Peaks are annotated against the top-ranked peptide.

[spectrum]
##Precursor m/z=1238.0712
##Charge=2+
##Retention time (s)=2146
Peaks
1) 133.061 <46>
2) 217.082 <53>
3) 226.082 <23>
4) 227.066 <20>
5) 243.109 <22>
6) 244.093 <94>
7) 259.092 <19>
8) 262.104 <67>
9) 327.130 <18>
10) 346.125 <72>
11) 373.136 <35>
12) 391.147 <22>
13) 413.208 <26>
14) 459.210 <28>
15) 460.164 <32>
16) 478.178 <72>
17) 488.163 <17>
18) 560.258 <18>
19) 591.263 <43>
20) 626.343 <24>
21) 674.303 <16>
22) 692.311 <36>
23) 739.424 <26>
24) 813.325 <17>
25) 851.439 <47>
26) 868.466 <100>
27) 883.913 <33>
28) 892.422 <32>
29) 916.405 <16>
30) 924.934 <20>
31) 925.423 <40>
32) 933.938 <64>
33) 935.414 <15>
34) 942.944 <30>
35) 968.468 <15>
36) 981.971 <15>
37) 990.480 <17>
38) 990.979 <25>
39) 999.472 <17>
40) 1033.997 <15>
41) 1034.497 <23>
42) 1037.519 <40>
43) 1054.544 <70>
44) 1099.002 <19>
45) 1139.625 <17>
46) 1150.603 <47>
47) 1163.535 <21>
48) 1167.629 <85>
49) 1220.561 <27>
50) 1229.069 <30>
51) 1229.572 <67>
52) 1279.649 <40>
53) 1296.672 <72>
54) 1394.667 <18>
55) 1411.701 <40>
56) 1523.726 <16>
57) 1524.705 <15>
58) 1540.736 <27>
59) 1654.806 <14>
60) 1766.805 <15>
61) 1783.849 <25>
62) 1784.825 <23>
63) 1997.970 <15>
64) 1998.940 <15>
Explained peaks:
133.061 y1+ +N
262.104 y2+ +E
391.147 y3+ +E
478.178 y4+ +S
591.263 y5+ +L
692.311 y6+ +T
243.109 b2+ +QN
626.343 b6+
739.424 b7+ +L
868.466 b8+ +E
1054.544 b9+ +W
1167.629 b10+ +L
1296.672 b11+ +E
1411.701 b12+ +D
1540.736 b13+ +E
892.422 b15++ +NE
942.944 b16++ +T
1997.970 b17+ +L
244.093 y2-H2O+
373.136 y3-H2O+
460.164 y4-H2O+
674.303 y6-H2O+
226.082 b2-NH3+
851.439 b8-NH3+
1037.519 b9-NH3+
1150.603 b10-NH3+
1279.649 b11-NH3+
1394.667 b12-NH3+
1523.726 b13-NH3+
1766.805 b15-NH3+
883.913 b15-NH3++
933.938 b16-H2O++
990.480 b17-H2O++
990.979 b17-NH3++
1033.997 b18-H2O++
1099.002 b19-NH3++
1163.535 b20-NH3++
1229.069 p-H2O++
217.082 int SE
259.092 int EE
346.125 int SEE
459.210 int LSEE
488.163 int EDEN
1034.497 b18-H2O++ 13C
1229.572 p-H2O++ 13C
Plausible peptides:
* QNGLGRLEWLEDENETLSEEN (confident)
PTMs: none
Molecular formula: C103H159N29O42
Error: +3.3 ppm
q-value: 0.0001
From protein: DNA-directed RNA polymerase subunit Rpo7 (rpo7, Q6M032)
Protein positions: 167-187
Order not fixed by the main ion series: Q1-N2, G3-R6, N14-E15

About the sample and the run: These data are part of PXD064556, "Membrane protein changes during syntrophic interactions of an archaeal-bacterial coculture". The study covers Nitratidesulfovibrio vulgaris str. Hildenborough and Methanococcus maripaludis S2. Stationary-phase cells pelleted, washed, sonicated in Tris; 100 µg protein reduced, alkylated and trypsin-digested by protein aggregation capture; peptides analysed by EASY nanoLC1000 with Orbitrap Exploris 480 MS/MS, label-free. The sample: treatment: monoculture; material: whole cells; medium: CCMA medium, anaerobic, 37 °C; time: stationary phase. The protease here was trypsin. Instrument = Orbitrap Exploris 480; fragmentation = HCD.